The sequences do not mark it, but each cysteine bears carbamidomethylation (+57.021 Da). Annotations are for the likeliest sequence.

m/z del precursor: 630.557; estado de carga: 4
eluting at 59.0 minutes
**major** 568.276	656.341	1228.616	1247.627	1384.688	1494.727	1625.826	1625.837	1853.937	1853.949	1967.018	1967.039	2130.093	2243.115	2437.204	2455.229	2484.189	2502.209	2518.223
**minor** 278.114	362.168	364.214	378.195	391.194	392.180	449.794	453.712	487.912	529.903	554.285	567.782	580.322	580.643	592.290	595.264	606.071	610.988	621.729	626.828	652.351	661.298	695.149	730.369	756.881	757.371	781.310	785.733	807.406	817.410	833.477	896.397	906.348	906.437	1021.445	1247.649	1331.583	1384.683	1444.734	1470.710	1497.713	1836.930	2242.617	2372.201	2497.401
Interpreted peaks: y3 at 391.19 | y8 at 906.44 | y8++ at 453.71 | y9 at 1021.45 | y10++ at 567.78 | y11 at 1247.63 | y12 at 1384.68 | y13++ at 756.88 | y14 at 1625.83 | y16 at 1853.94 | y17 at 1967.02 | y17+++ at 656.34 | y18 at 2130.09 | y20 at 2372.20 | b6 at 781.31 | b13++ at 807.41 | y13-H2O at 1494.73 | y16-NH3 at 1836.93 | YLD internal at 392.18
Match: M[Oxidation]QNYLDLLQHIIDNGTDKTDR
Probability correct: 90%
Also possible: n/a
Molecular formula: C106H171N31O38S
Intensity explained: 33%
Cleavages seen: 13 of 20
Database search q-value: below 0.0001
Order not fixed by the main ion series: Q2-N3, N14-K18, T19-R21

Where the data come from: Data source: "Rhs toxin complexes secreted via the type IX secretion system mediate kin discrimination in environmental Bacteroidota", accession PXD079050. Organism of origin: Chryseobacterium nematophagum. The sample: material: culture supernatant (secreted proteins); time: overnight culture; extract: TCA precipitation. Digestion of the proteins employed trypsin. What were the spectra measured on? timsTOF HT.